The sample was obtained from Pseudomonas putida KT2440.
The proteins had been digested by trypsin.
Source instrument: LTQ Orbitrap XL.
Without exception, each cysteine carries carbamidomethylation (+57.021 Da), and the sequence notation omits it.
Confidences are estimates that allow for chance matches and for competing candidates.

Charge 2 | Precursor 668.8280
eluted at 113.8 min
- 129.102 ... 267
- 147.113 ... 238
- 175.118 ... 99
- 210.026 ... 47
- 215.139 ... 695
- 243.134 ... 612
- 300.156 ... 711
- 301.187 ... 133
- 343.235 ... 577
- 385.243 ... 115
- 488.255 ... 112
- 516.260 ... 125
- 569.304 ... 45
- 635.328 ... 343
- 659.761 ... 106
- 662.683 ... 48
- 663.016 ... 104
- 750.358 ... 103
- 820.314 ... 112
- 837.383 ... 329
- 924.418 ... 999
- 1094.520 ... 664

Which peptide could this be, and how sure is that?
LEGLSSDFGQQR
Probability: 0.99

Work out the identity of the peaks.
175.118: y1, 215.139: a2, 243.134: b2, 300.156: b3, 488.255: y4, 635.328: y5, 750.358: y6, 837.383: y7, 924.418: y8, 1094.520: y10